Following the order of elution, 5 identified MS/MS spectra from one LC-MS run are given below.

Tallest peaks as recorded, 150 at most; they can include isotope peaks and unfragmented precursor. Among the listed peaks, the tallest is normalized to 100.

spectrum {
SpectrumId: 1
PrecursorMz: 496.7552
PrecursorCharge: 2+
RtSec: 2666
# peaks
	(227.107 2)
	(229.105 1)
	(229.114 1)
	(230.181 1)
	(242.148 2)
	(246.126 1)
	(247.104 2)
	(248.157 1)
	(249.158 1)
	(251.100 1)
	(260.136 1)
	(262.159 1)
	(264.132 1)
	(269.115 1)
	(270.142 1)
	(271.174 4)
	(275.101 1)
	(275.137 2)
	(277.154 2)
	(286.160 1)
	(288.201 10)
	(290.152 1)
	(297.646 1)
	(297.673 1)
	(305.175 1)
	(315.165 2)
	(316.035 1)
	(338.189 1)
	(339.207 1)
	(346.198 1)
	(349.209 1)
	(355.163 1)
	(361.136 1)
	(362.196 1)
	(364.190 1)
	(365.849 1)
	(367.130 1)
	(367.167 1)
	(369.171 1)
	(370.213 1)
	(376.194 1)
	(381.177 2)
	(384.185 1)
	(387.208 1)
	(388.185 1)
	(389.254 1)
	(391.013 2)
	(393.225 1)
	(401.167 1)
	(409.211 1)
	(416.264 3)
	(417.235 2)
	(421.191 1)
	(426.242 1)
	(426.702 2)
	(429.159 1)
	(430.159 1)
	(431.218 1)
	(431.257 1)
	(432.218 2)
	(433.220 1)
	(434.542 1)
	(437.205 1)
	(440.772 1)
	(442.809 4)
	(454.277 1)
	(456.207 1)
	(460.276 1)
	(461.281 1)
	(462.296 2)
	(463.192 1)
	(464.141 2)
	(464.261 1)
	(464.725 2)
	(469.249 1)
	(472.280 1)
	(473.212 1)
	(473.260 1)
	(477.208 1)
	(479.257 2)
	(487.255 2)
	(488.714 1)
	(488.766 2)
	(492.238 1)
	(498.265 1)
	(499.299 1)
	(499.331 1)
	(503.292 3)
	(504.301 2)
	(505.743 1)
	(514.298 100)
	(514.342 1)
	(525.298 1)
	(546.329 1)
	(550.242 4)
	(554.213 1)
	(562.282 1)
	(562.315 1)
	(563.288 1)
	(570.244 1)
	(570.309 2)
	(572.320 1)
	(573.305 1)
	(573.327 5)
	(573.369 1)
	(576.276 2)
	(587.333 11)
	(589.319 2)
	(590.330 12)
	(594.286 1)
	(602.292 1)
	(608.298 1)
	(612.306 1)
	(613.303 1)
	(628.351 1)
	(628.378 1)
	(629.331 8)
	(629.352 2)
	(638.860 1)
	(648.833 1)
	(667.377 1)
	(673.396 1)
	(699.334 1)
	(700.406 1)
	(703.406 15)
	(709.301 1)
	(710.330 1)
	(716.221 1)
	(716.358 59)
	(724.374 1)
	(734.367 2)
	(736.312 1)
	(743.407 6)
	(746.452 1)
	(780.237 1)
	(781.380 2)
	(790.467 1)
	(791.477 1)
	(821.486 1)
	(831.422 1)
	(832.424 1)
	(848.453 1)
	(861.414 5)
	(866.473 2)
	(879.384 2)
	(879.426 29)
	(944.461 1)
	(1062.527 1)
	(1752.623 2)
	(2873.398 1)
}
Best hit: IYSDPEIR (firm)
Mass error: -1.6 ppm
Share of listed intensity explained: 51%
From protein: Uncharacterized protein PB8E5.10 (SPAPB8E5.10, Q9C0X5)
Position in protein: 43-50
Protein's organism: Schizosaccharomyces pombe
Residues whose order the peaks leave open: I7-R8
Fragment matches: 288.201 (y(2)), 514.298 (y(4)), 629.331 (y(5)), 315.165 (y(5)++), 716.358 (y(6)), 879.426 (y(7)), 277.154 (b(2)), 364.190 (b(3)), 576.276 (b(5)), 271.174 (y(2)-NH3), 612.306 (y(5)-NH3), 699.334 (y(6)-NH3), 861.414 (y(7)-H2O), 251.100 (internal-YS), 429.159 (internal-SDPE)

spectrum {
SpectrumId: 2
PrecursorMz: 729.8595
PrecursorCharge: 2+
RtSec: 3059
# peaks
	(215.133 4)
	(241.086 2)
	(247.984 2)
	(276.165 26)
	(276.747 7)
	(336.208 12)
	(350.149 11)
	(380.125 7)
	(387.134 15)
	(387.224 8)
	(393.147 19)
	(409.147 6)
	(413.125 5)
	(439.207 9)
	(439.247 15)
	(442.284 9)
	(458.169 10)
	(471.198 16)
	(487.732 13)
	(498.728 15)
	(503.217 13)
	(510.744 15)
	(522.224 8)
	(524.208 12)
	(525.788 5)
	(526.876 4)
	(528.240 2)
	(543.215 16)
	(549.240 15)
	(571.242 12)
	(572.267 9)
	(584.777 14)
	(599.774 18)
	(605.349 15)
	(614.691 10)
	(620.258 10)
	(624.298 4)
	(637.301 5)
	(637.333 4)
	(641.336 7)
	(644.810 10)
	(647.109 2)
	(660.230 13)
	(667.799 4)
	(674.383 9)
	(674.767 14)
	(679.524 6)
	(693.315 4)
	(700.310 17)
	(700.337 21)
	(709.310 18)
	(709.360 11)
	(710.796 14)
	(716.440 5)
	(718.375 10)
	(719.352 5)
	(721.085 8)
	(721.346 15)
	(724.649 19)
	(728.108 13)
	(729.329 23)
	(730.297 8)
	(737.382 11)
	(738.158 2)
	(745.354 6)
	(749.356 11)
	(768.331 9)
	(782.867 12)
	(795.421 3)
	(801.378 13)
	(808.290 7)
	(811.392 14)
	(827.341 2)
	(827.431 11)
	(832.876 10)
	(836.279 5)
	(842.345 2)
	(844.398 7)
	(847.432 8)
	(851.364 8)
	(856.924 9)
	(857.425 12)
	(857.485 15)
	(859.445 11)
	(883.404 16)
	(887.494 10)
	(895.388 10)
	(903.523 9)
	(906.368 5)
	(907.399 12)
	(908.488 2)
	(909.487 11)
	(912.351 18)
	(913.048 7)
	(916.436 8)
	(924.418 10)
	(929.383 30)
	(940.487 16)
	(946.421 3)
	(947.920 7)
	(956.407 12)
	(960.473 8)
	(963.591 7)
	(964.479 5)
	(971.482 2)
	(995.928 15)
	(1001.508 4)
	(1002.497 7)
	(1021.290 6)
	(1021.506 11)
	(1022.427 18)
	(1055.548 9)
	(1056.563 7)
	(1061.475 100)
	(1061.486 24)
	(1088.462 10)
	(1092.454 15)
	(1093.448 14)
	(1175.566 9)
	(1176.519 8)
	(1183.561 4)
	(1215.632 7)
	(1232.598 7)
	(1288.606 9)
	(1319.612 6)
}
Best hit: AVLNPYC(cam)HIDTR (good)
Mass error: -2.8 ppm
Share of listed intensity explained: 8%
From protein: Protein transport protein sec23-1 (sec231, O74873)
Position in protein: 62-73
Protein's organism: Schizosaccharomyces pombe
Residues whose order the peaks leave open: A1-V2, L3-N4, P5-Y6, H8-D10, T11-R12
Fragment matches: 276.165 (y(2)), 641.336 (y(5)), 801.378 (y(6)), 1061.486 (y(8)), 1288.606 (y(10)), 644.810 (y(10)++), 1183.561 (b(10)), 946.421 (y(7)-H2O), 721.346 (prec-NH3++)

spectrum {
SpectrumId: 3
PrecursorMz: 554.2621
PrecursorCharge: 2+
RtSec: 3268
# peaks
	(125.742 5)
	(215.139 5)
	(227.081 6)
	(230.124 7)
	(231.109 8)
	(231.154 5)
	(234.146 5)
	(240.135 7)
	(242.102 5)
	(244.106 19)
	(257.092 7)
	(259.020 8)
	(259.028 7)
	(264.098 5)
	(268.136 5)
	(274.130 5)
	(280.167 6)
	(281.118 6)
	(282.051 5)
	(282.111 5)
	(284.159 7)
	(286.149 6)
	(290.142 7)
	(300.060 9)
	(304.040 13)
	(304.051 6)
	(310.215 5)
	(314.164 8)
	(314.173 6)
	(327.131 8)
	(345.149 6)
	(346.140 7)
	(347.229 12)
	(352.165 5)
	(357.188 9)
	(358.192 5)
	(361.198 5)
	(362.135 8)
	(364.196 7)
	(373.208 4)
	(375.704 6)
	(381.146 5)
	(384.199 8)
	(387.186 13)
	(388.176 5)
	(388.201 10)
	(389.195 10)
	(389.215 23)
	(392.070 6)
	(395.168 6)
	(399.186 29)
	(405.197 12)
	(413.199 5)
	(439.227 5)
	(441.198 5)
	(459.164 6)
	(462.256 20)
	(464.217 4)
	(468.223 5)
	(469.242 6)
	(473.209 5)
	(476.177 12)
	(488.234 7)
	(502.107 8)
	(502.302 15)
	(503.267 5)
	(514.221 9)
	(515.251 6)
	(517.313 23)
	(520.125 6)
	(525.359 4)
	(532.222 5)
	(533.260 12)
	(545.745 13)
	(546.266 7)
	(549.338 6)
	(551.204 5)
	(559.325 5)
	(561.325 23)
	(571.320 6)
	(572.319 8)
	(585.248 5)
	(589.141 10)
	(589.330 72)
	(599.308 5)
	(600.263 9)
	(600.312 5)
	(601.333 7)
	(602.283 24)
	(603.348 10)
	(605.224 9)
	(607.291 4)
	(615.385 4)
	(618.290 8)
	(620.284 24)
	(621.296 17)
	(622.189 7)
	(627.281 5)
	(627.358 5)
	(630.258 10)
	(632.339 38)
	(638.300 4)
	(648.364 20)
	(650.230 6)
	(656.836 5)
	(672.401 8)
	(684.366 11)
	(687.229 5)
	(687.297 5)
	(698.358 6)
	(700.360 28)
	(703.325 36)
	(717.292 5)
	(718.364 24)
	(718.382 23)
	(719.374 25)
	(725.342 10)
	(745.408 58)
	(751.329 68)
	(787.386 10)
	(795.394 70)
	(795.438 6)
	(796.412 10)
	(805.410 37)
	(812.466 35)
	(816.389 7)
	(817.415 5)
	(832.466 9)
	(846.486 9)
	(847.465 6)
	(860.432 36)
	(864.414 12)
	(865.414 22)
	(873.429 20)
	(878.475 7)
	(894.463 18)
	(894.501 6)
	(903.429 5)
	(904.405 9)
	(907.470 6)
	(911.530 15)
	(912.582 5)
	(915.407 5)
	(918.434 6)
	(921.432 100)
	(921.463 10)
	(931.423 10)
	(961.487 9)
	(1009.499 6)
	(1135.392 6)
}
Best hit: WGIMSQEEK (firm)
Mass error: +2.7 ppm
Share of listed intensity explained: 22%
From protein: Cytochrome c oxidase polypeptide 5, mitochondrial (cox5, O74988)
Position in protein: 55-63
Protein's organism: Schizosaccharomyces pombe
Residues whose order the peaks leave open: E7-K9
Fragment matches: 405.197 (y(3)), 533.260 (y(4)), 620.284 (y(5)), 751.329 (y(6)), 864.414 (y(7)), 921.432 (y(8)), 244.106 (b(2)), 357.188 (b(3)), 488.234 (b(4)), 703.325 (b(6)), 387.186 (y(3)-H2O), 388.176 (y(3)-NH3), 515.251 (y(4)-H2O), 602.283 (y(5)-H2O), 903.429 (y(8)-H2O), 904.405 (y(8)-NH3), 545.745 (prec-NH3++), 476.177 (internal-MSQE)
Looks chimeric with: VDVYDTIQR, charge 2, m/z 554.78; its peaks: 314.173 (b(3)), 517.313 (y(4)), 632.339 (y(5)), 795.394 (y(6)), 894.463 (y(7)), 1009.499 (y(8))

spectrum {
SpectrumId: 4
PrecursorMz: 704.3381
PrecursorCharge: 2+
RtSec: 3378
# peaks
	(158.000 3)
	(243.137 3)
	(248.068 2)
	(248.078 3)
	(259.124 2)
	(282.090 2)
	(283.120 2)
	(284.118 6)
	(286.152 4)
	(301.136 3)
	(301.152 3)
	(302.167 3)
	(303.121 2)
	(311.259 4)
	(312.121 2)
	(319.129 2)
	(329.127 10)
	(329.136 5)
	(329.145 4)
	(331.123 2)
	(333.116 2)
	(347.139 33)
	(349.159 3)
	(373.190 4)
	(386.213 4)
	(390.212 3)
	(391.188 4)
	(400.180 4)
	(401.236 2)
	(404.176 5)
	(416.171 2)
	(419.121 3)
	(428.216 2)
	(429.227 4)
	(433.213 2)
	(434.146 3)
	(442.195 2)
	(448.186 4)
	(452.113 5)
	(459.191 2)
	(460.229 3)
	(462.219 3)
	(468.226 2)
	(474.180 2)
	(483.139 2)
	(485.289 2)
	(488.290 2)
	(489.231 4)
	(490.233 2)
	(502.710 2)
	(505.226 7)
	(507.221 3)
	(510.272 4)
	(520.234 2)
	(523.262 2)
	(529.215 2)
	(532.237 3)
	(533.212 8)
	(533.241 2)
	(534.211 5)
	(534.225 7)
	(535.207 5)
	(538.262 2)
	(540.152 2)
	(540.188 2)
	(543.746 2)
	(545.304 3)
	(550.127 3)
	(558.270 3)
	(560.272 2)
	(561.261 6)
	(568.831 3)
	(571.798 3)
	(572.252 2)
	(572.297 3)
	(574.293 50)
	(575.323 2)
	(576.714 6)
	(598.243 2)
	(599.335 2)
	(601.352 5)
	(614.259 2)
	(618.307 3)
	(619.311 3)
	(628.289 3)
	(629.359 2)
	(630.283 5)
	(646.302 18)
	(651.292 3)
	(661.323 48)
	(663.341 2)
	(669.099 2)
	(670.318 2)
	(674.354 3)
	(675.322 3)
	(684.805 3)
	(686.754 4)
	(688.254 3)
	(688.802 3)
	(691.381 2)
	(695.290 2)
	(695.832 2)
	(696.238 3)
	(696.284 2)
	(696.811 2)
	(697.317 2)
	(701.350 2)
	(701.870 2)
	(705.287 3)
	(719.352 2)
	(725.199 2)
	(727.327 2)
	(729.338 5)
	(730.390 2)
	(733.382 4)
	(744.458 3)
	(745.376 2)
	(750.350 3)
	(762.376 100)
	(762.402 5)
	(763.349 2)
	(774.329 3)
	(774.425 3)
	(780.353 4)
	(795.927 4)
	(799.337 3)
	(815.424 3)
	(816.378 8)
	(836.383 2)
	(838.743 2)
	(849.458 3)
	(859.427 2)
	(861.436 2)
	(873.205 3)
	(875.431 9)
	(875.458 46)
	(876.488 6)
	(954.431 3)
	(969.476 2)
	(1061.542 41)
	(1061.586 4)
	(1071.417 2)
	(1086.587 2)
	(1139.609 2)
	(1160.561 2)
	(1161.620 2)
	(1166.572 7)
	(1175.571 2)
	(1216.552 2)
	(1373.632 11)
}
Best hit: C(cam)SVWLTSPSSQR (firm)
Mass error: +0.3 ppm
Share of listed intensity explained: 53%
From protein: Protein mss51 (mss51, Q9UTB4)
Position in protein: 302-313
Protein's organism: Schizosaccharomyces pombe
Residues whose order the peaks leave open: C1-S2, P8-S9, S10-R12
Fragment matches: 390.212 (y(3)), 574.293 (y(5)), 661.323 (y(6)), 762.376 (y(7)), 875.458 (y(8)), 1061.542 (y(9)), 248.068 (b(2)), 347.139 (b(3)), 533.212 (b(4)), 646.302 (b(5)), 286.152 (y(2)-NH3), 373.190 (y(3)-NH3), 429.227 (y(8)-H2O++), 571.798 (y(10)-H2O++), 329.127 (b(3)-H2O), 628.289 (b(5)-H2O), 729.338 (b(6)-H2O), 816.378 (b(7)-H2O), 1216.552 (b(11)-NH3), 505.226 (a(4)), 618.307 (a(5)), 695.832 (prec-NH3++), 400.180 (internal-PSSQ), 534.211 (b(4) isotope), 572.297 (y(10)-H2O++ isotope), 619.311 (a(5) isotope)

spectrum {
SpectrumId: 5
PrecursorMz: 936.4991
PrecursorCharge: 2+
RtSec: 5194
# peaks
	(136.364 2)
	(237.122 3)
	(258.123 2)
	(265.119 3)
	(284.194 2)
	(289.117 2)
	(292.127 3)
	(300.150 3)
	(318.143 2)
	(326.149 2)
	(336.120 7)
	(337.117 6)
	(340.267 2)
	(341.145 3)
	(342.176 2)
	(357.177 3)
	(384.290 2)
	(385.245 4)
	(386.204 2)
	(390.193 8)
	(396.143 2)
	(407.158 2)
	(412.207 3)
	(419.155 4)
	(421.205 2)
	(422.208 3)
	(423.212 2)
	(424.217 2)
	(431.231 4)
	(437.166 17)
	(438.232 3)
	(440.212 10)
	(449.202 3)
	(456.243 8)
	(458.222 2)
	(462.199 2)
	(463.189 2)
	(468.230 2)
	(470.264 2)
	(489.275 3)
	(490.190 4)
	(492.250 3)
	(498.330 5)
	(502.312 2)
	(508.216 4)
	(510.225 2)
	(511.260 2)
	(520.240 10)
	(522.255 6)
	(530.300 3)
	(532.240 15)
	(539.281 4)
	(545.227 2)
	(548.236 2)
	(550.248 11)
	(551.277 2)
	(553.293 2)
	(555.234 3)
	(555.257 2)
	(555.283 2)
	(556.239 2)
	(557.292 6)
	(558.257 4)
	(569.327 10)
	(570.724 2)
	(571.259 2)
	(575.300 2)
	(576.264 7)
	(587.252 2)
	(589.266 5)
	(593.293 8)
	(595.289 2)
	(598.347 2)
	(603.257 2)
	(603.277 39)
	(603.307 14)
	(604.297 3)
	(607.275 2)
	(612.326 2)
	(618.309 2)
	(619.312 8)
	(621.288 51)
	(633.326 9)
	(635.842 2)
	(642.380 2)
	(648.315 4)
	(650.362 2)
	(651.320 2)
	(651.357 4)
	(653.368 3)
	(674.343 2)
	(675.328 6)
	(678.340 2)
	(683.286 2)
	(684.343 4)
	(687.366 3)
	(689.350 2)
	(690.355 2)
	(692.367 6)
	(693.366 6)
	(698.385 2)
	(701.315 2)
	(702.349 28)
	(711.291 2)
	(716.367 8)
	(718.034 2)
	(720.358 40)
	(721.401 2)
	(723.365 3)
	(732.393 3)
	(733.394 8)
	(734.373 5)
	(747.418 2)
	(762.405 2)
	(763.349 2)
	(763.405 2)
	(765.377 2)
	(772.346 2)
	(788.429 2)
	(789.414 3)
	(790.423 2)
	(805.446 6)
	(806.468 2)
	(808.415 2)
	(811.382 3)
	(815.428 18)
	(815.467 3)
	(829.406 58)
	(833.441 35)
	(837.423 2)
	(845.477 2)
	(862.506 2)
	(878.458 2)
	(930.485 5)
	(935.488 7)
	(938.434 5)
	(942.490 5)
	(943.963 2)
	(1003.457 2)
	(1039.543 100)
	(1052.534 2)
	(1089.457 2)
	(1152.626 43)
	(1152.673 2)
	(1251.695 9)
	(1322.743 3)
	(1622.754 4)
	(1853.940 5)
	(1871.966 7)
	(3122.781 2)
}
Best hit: TYGDLAVLPIPENVDAGK (firm)
Mass error: +8.5 ppm
Share of listed intensity explained: 61%
From protein: Beta-1,3-galactosyltransferase pvg3 (pvg3, Q9USX0)
Position in protein: 124-141
Protein's organism: Schizosaccharomyces pombe
Residues whose order the peaks leave open: T1-Y2, G3-D4, P11-E12, D15-K18
Fragment matches: 390.193 (y(4)), 489.275 (y(5)), 603.307 (y(6)), 829.406 (y(8)), 942.490 (y(9)), 1039.543 (y(10)), 1152.626 (y(11)), 1251.695 (y(12)), 1322.743 (y(13)), 265.119 (b(2)), 437.166 (b(4)), 550.248 (b(5)), 621.288 (b(6)), 720.358 (b(7)), 833.441 (b(8)), 930.485 (b(9)), 419.155 (b(4)-H2O), 532.240 (b(5)-H2O), 603.277 (b(6)-H2O), 702.349 (b(7)-H2O), 815.428 (b(8)-H2O), 237.122 (a(2)), 522.255 (a(5)), 593.293 (a(6)), 805.446 (a(8)), 1871.966 (prec), 284.194 (internal-LAV), 336.120 (internal-YGD), 341.145 (internal-PEN), 357.177 (internal-GDLA), 440.212 (internal-PENV), 449.202 (internal-YGDL)

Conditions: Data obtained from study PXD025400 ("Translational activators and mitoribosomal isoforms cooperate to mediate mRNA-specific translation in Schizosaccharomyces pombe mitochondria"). In terms of species, the sample is from Schizosaccharomyces pombe 927. The study identifies translational activators (Cbp7, Cbp8) and partners controlling Cytb and Cox1 synthesis in fission yeast mitochondria. cMyc-tagged Cbp7, Mrh5 and Ppr4 were immunoprecipitated from mitochondrial extracts, with an untagged wild type as control, and co-purifying proteins were identified by LC-MS/MS. The digestion used trypsin. What were the spectra measured on? timsTOF Pro.